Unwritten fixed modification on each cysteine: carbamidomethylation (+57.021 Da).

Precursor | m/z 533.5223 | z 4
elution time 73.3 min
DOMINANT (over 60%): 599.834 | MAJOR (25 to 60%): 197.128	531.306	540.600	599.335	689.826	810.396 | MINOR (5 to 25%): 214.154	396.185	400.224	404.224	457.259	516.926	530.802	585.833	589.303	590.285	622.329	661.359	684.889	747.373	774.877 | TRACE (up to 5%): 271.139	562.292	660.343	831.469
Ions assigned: y4 (404.224); y6 (589.303); y7 (660.343); y8 (747.373); y12^2 (590.285); y14^2 (689.826); y16^2 (774.877); y16^3 (516.926); y17^2 (810.396); y17^3 (540.600); y5-18 (457.259); b4-17 (396.185); b7-18 (622.329); a2 (214.154); internal-NGV (271.139)
Candidate peptides: {"QINGVAGIAQHSAHSANAAASR": 0.90}
Modified residues: none
Elemental formula: C87H143N33O30
Monoisotopic mass: 2130.0679 Da
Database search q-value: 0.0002
Protein: Aerotaxis receptor (PP_2257, Q88KN3)
Position in protein: 480-501
Species: Pseudomonas putida
Observed mass: 2130.060 Da
Residues whose order the peaks leave open: Q1-V5, G7-I8, A9-Q10, H11-H14, N17-A18, A19-R22

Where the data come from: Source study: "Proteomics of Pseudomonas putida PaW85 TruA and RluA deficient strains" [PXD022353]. The sample derives from Pseudomonas putida KT2440. Recorded for this sample: strain: PaW85 (KT2440 isogenic); material: whole cells; genotype: rluA deletion; medium: M9 glucose + casamino acids; time: mid-log phase. Peptides were generated by digestion with trypsin. The data come from LTQ Orbitrap XL.